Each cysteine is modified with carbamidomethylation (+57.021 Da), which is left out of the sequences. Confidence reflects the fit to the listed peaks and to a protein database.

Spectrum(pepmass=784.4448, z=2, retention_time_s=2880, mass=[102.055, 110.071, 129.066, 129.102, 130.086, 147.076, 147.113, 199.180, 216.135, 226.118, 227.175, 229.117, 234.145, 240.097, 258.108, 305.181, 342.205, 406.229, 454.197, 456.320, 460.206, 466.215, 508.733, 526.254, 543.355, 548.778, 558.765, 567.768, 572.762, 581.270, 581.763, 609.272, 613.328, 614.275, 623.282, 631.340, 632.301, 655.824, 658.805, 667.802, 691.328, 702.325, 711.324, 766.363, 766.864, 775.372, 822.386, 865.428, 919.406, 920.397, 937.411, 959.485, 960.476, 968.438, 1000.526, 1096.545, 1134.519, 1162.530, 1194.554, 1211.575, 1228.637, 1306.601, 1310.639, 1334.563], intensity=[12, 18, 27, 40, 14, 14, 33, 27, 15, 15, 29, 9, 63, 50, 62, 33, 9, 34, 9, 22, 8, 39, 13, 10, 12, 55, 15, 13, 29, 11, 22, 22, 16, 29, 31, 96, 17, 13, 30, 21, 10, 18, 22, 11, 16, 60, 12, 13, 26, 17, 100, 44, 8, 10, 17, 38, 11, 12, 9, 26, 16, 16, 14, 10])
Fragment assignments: {"y1": 147.113, "y4": 456.320, "y5": 543.355, "y10": 1000.526, "y12": 1228.637, "b2": 227.175, "y1-H2O": 129.102, "y1-NH3": 130.086, "a2": 199.180, "E immonium": 102.055}
Rank 1: LLIDIDEAAASPVLK (75%); or none of these (25%)

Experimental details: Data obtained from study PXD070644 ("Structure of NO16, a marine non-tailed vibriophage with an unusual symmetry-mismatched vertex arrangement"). Organisms in this study: Vibrio anguillarum and Elsinorevirus NO16. Peptides were produced with trypsin as the protease. MS instrument: Orbitrap Exploris 240 | fragmentation: HCD.